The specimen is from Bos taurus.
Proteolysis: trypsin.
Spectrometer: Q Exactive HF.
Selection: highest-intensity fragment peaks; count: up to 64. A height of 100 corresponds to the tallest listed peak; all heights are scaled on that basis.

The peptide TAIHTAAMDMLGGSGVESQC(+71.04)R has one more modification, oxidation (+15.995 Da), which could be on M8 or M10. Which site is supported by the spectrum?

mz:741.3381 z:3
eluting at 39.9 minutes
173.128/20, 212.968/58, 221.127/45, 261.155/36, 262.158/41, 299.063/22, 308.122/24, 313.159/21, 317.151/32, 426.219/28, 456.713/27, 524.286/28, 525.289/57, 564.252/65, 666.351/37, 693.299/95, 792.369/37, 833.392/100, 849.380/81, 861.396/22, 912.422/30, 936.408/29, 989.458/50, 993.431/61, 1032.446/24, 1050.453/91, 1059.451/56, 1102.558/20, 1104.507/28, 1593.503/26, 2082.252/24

site: M10 | peptide: TAIHTAAMDM(+15.99)LGGSGVESQC(+71.04)R. M10 accounts for b9^2 at 456.713 and b9 at 912.422, which M8 cannot do.

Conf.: 95%
Annotation: {"456.713": "b9^2", "524.286": "b5", "564.252": "y4", "666.351": "b7", "693.299": "y5", "792.369": "y6", "849.380": "y7", "912.422": "b9", "936.408": "y8", "993.431": "y9", "1032.446": "y10-H2O", "1050.453": "y10", "1059.451": "b10"}